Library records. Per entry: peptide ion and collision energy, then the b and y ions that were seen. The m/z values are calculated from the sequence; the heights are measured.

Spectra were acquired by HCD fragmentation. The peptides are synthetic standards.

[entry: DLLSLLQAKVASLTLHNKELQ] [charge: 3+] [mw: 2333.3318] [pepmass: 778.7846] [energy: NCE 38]
#ProductMz Abund ion
147.076 59 y1
229.118 100 b2
260.160 20 y2
342.202 29 b3
384.704 6 y6^2
429.234 24 b4
517.298 12 y4
542.318 6 b5
631.341 18 y5
655.403 4 b6
740.928 4 y13^2
768.400 27 y6
776.446 8 y14^2
840.476 4 y15^2
854.498 4 b8
881.484 10 y7
897.018 6 y16^2
982.532 8 y8
997.076 6 y18^2
1095.616 2 y9
1182.648 8 y10
1253.685 12 y11
1352.753 6 y12
$$$$

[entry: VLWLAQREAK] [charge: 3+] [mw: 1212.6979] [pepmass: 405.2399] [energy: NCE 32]
#ProductMz Abund ion
147.113 14 y1
213.160 18 b2
218.150 17 y2
316.180 2 y5^2
347.193 2 y3
351.698 13 y6^2
399.239 2 b3
408.240 28 y7^2
501.280 30 y8^2
503.294 6 y4
557.822 7 y9^2
631.352 16 y5
702.389 100 y6
815.473 60 y7
1001.553 3 y8
$$$$

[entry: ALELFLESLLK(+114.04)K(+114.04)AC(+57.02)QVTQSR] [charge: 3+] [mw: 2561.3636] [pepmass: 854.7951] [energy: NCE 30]
#ProductMz Abund ion
175.119 10 y1
185.128 63 b2
262.151 18 y2
314.171 82 b3
390.210 21 y3
427.255 23 b4
491.257 30 y4
574.324 25 b5
590.326 24 y5
596.299 19 y9^2
687.408 8 b6
717.368 36 y10^2
718.384 18 y6
773.910 30 y11^2
830.452 26 y12^2
873.968 56 y13^2
878.415 41 y7
938.489 77 y14^2
949.452 44 y8
987.030 10 b15^2
995.031 74 y15^2
1068.565 100 y16^2
1125.107 37 y17^2
1189.628 43 y18^2
1191.590 32 y9
1433.728 10 y10
$$$$

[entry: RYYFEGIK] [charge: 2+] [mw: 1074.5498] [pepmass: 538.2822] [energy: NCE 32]
#ProductMz Abund ion
147.113 50 y1
260.197 7 y2
317.218 19 y3
320.172 1 b2
380.177 6 b5^2
408.687 4 b6^2
446.261 3 y4
483.235 10 b3
593.329 2 y5
630.303 20 b4
756.393 3 y6
759.346 27 b5
816.367 100 b6
919.456 4 y7
929.452 37 b7
$$$$